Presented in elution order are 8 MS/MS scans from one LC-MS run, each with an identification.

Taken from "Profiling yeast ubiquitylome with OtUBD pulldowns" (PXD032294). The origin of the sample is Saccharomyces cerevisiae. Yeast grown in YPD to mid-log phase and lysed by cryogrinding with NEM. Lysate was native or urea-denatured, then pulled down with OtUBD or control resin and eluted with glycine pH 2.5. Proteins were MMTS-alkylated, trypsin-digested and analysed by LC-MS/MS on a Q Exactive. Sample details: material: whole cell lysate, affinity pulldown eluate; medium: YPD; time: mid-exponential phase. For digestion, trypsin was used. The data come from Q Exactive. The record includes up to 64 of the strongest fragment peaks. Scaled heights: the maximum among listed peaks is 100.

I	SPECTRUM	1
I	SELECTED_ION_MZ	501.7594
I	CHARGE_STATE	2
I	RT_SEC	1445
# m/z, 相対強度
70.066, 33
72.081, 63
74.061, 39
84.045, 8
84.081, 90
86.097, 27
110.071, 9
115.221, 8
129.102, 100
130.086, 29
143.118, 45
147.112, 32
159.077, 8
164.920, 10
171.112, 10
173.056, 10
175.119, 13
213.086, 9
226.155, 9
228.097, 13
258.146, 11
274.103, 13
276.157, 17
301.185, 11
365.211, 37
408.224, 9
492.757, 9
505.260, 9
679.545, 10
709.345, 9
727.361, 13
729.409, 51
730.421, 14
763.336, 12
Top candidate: DGTPKVEEK (very high)
Modifications: none | Monoisotopic mass: 1001.5029 Da | Share of listed intensity explained: 74% | Bonds covered: 4 of 8 | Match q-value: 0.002 | Taxon: Saccharomyces cerevisiae
Fragment matches: immonium P at 70.066, immonium V at 72.081, immonium T at 74.061, immonium E-H2O at 84.045, immonium K-NH3 at 84.081, y1-H2O at 129.102, y1-NH3 at 130.086, y1 at 147.112, int(GT) at 159.077, b2 at 173.056, int(PK) at 226.155, y2-H2O at 258.146, b3 at 274.103, y2 at 276.157, y6++ at 365.211, precursor-H2O++ at 492.757, b7-H2O at 709.345, b7 at 727.361, y6 at 729.409

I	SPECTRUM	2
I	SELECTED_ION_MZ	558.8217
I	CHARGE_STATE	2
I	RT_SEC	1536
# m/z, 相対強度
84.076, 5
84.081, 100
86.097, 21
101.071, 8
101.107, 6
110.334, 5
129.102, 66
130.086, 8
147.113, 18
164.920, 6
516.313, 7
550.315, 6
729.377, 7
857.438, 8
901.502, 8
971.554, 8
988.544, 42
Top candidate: KSGTQVQQIK (very high)
Modifications: none | Monoisotopic mass: 1115.6299 Da | Share of listed intensity explained: 93% | Bonds covered: 6 of 9 | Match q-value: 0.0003 | Taxon: Saccharomyces cerevisiae
Fragment matches: immonium K-NH3 at 84.081, immonium L/I at 86.097, immonium Q at 101.071, a1 at 101.107, y1-H2O at 129.102, y1-NH3 at 130.086, y1 at 147.113, y4 at 516.313, precursor-NH3++ at 550.315, b7 at 729.377, b8 at 857.438, y8 at 901.502, y9 at 988.544

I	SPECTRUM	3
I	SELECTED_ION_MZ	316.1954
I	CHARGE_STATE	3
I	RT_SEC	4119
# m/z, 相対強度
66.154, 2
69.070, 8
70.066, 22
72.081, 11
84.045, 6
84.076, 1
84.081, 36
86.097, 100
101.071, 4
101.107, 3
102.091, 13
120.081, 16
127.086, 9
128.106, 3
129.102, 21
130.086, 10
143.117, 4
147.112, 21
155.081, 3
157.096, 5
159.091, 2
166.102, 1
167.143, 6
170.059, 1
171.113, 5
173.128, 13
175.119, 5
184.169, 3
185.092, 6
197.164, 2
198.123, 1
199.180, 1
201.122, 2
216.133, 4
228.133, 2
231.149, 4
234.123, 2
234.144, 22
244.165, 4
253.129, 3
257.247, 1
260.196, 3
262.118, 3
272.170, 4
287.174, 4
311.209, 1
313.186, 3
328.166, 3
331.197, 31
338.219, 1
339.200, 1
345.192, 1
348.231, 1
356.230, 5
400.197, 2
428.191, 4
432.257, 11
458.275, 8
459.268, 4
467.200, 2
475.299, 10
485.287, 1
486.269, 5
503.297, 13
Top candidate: KINFIPSK (very high)
Modifications: none | Monoisotopic mass: 945.5648 Da | Share of listed intensity explained: 68% | Bonds covered: 5 of 7 | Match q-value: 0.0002 | Taxon: Saccharomyces cerevisiae
Fragment matches: immonium P at 70.066, immonium K-NH3 at 84.081, immonium L/I at 86.097, a1 at 101.107, immonium F at 120.081, y1-H2O at 129.102, y1-NH3 at 130.086, y1 at 147.112, y3-H2O++ at 157.096, y3++ at 166.102, int(PS) at 185.092, y2-H2O at 216.133, int(IN) at 228.133, int(NF-CO) at 234.123, y2 at 234.144, int(NF) at 262.118, y5-H2O++ at 287.174, y3-H2O at 313.186, y3 at 331.197, b3-H2O at 338.219, b3-NH3 at 339.200, b3 at 356.230, a4 at 475.299, b4-H2O at 485.287, b4-NH3 at 486.269, b4 at 503.297

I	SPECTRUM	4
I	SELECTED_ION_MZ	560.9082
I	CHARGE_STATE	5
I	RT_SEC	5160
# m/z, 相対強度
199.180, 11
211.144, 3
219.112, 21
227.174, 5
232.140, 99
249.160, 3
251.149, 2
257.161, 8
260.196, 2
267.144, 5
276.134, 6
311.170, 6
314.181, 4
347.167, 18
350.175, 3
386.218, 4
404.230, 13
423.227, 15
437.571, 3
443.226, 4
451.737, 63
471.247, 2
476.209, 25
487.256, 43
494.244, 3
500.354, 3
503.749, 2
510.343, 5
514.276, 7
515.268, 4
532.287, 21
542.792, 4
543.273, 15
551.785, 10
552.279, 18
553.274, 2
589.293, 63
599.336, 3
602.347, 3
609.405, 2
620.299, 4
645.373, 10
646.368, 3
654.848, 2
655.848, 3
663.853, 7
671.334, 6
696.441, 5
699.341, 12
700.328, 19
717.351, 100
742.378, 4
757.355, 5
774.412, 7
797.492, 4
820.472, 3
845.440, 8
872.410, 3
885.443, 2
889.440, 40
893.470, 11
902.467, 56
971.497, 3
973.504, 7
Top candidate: PIKETDKEVVLTHPADETTSVHILK (high)
Modifications: none | Monoisotopic mass: 2799.5018 Da | Share of listed intensity explained: 3% | Bonds covered: 8 of 24 | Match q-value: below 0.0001 | Taxon: Saccharomyces cerevisiae
Fragment matches: b2 at 211.144, y2 at 260.196, y12+++ at 437.571, b8++ at 471.247, y4 at 510.343, y5 at 609.405, y12++ at 655.848, y6 at 696.441, y7 at 797.492

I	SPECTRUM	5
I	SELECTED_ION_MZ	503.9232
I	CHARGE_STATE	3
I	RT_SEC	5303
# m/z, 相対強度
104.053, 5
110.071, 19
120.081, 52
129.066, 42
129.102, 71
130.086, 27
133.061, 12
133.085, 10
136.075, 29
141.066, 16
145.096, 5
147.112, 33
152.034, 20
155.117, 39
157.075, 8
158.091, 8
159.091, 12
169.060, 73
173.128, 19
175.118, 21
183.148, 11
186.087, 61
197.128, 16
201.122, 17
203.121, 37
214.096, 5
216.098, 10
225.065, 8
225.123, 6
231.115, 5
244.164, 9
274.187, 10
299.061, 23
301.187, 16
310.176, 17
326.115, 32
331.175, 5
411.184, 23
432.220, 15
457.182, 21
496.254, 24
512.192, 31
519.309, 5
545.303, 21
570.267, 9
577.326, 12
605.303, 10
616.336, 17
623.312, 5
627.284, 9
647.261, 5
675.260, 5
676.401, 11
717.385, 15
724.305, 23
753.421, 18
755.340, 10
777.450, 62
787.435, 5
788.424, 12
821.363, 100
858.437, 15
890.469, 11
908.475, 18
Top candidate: GASIEYTATALQER (high)
Modifications: none | Monoisotopic mass: 1508.7471 Da | Share of listed intensity explained: 14% | Bonds covered: 8 of 13 | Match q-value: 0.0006 | Taxon: Saccharomyces cerevisiae
Fragment matches: b2 at 129.066, immonium Y at 136.075, y1-NH3 at 158.091, y1 at 175.118, b3 at 216.098, y3 at 432.220, y4 at 545.303, y5 at 616.336, y6 at 717.385, y7 at 788.424

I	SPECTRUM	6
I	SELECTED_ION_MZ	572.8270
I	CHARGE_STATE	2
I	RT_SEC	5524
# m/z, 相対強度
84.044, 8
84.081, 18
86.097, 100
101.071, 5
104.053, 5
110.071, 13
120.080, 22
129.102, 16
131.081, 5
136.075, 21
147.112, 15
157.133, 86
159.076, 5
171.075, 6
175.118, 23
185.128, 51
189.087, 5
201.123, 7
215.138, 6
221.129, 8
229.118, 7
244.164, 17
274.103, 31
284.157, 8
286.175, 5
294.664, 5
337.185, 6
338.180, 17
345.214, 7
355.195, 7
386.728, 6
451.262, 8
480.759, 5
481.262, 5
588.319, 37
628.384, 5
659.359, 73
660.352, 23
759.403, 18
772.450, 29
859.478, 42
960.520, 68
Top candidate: ALTSLAHLYR (very high)
Modifications: none | Monoisotopic mass: 1143.6400 Da | Share of listed intensity explained: 72% | Bonds covered: 8 of 9 | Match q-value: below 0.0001 | Taxon: Saccharomyces cerevisiae
Fragment matches: immonium L/I at 86.097, immonium H at 110.071, immonium Y at 136.075, a2 at 157.133, int(TS-H2O) at 171.075, y1 at 175.118, b2 at 185.128, int(TS) at 189.087, int(SL) at 201.123, int(LT) at 215.138, b3 at 286.175, y2 at 338.180, b4-H2O at 355.195, y6++ at 386.728, y3 at 451.262, y8++ at 480.759, y8++ M+1 at 481.262, y4 at 588.319, y5 at 659.359, y6 at 772.450, y7 at 859.478, y8 at 960.520

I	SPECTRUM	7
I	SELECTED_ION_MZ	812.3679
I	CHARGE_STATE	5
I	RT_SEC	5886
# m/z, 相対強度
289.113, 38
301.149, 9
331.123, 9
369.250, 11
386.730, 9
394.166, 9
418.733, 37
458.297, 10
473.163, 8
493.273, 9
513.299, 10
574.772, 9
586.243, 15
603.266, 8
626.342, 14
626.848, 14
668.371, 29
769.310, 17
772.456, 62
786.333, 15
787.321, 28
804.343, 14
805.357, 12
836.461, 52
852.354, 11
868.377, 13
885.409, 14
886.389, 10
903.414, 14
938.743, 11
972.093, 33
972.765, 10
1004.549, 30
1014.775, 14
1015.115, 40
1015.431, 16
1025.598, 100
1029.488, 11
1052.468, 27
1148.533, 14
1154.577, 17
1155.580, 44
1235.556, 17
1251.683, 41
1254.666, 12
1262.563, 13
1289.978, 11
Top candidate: SNSSNLNSVIETEEDDEHHESSGGDHPEPGVPVNTTIK (high)
Modifications: none | Monoisotopic mass: 4056.8057 Da | Share of listed intensity explained: 54% | Bonds covered: 10 of 37 | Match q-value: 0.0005 | Taxon: Saccharomyces cerevisiae
Fragment matches: b3 at 289.113, int(NSV) at 301.149, y7++ at 386.730, b5-NH3 at 473.163, y10++ at 513.299, b6-NH3 at 586.243, b6 at 603.266, y12++ at 626.342, y12++ M+1 at 626.848, y7 at 772.456, b8-H2O at 786.333, b8-NH3 at 787.321, b8 at 804.343, b24+++ at 852.354, b9-H2O at 885.409, b9-NH3 at 886.389, b9 at 903.414, y28+++ at 1014.775, y28+++ M+1 at 1015.115, y10 at 1025.598, y20++ at 1029.488, y29+++ at 1052.468, y12 at 1251.683

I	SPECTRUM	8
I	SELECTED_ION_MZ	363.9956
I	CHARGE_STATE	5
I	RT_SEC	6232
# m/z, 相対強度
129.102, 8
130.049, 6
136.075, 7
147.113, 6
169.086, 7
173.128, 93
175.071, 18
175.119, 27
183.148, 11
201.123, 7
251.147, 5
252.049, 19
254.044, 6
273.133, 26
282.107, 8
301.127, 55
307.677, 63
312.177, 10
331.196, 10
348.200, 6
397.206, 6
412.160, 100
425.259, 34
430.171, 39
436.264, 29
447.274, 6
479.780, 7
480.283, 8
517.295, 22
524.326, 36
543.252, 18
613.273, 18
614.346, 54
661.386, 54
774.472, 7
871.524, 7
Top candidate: HYEISIDSPIHVLHR (very high)
Modifications: none | Monoisotopic mass: 1814.9428 Da | Share of listed intensity explained: 69% | Bonds covered: 11 of 14 | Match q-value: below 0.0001 | Taxon: Saccharomyces cerevisiae
Fragment matches: immonium Y at 136.075, int(IS-CO) at 173.128, y1 at 175.119, int(IS) at 201.123, int(IH) at 251.147, a2 at 273.133, b2 at 301.127, y2 at 312.177, y5++ at 331.196, int(PIH) at 348.200, b3-H2O at 412.160, y3 at 425.259, b3 at 430.171, y7++ at 436.264, y8++ at 479.780, y8++ M+1 at 480.283, y4 at 524.326, b4 at 543.252, y5 at 661.386, y6 at 774.472, y7 at 871.524